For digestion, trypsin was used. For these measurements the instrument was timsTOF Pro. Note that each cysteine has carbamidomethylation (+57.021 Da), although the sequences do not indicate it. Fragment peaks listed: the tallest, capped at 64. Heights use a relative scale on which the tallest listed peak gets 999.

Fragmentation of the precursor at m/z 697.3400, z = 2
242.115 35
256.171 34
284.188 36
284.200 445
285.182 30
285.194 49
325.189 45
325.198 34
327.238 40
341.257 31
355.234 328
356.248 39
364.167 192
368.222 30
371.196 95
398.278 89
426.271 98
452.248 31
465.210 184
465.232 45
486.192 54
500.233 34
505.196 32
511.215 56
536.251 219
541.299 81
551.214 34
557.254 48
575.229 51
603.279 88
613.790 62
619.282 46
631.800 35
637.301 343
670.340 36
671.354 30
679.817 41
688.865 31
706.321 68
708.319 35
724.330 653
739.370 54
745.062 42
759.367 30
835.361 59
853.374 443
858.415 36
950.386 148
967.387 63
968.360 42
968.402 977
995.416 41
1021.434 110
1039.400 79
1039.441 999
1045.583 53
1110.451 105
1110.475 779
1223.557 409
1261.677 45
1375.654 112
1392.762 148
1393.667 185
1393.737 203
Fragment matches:
364.167: y3
465.210: y4
536.251: y5
637.301: y6
724.330: y7
853.374: y8
968.402: y9
1039.441: y10
1110.475: y11
1223.557: y12
284.200: b3
355.234: b4
426.271: b5
541.299: b6
670.340: b7
858.415: b9
619.282: y6-H2O
706.321: y7-H2O
835.361: y8-H2O
950.386: y9-H2O
1021.434: y10-H2O
511.215: y10-H2O^2+
603.279: y12-H2O^2+
739.370: b8-H2O
327.238: a4
398.278: a5
1393.667: p
371.196: int LAAD
Interpretation: GILAADESTATCGK (prob. 99%)
Mass error: +7.1 ppm
Intensity explained: 79%
Observed mass: 1392.665 Da
Stretches of unproven order: G1-I2, C12-K14